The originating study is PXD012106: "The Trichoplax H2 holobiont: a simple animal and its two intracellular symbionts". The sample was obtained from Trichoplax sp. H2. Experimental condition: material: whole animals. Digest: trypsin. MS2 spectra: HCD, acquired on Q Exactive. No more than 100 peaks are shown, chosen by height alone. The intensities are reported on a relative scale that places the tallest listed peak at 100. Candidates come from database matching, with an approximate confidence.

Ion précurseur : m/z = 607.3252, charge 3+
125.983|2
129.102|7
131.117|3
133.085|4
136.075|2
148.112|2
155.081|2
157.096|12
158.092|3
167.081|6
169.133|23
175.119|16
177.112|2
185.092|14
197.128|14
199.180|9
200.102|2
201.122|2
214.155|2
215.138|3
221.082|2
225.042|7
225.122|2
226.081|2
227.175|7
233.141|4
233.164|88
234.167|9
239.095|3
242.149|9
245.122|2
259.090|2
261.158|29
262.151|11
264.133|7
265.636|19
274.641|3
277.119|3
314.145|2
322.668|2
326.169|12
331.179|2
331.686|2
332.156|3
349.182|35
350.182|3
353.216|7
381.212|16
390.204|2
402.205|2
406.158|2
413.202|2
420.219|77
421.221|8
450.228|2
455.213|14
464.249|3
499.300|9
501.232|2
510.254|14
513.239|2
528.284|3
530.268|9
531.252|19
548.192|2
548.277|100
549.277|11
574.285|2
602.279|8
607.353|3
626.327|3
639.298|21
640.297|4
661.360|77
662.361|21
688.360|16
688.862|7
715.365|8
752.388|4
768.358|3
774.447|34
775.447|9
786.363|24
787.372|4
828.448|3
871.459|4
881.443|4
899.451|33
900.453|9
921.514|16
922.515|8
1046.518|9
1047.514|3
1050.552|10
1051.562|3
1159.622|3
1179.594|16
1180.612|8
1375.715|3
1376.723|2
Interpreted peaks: 175.119 [y1] | 262.151 [y2] | 349.182 [y3] | 420.219 [y4] | 548.277 [y5] | 274.641 [y5++] | 661.360 [y6] | 331.179 [y6++] | 774.447 [y7] | 921.514 [y8] | 1050.552 [y9] | 1179.594 [y10] | 1375.715 [y12] | 688.360 [y12++] | 261.158 [b2] | 899.451 [b8] | 1046.518 [b9] | 158.092 [y1-NH3] | 245.122 [y2-NH3] | 332.156 [y3-NH3] | 402.205 [y4-H2O] | 530.268 [y5-H2O] | 531.252 [y5-NH3] | 265.636 [y5-H2O++] | 322.668 [y6-NH3++] | 752.388 [b7-H2O] | 881.443 [b8-H2O] | 233.164 [a2] | 871.459 [a8] | 157.096 [internal-PS-CO] | 167.081 [internal-PS-H2O] | 169.133 [internal-PV-CO] | 185.092 [internal-PS] | 197.128 [internal-PV] | 199.180 [internal-LL-CO] | 200.102 [internal-QA] | 214.155 [internal-LQ-CO] | 227.175 [internal-LL] | 242.149 [internal-LQ] | 259.090 [internal-EE] | 277.119 [internal-EF] | 326.169 [internal-PVE] | 381.212 [internal-PSPV] | 390.204 [internal-EFL] | 406.158 [internal-EEF] | 413.202 [internal-SPVE] | 455.213 [internal-PVEE] | 510.254 [internal-PSPVE] | 602.279 [internal-PVEEF] | 639.298 [internal-PSPVEE] | 715.365 [internal-PVEEFL] | 234.167 [a2 isotope] | 350.182 [y3 isotope] | 421.221 [y4 isotope] | 549.277 [y5 isotope] | 640.297 [internal-PSPVEE isotope] | 662.361 [y6 isotope] | 688.862 [y12++ isotope] | 775.447 [y7 isotope] | 900.453 [b8 isotope] | 922.515 [y8 isotope] | 1047.514 [b9 isotope] | 1051.562 [y9 isotope] | 1376.723 [y12 isotope]
Peptide: IFPSPVEEFLLQASSR
Posterior probability: 99%
PTMs: none; Formula: C84H130N20O25; Error: +1.2 ppm; Share of listed intensity explained: 87%; Bonds covered: 12 of 15; Precursor neutral mass: 1818.954 Da; Order not shown by the fragments: I1-F2, P3-S4, P5-V6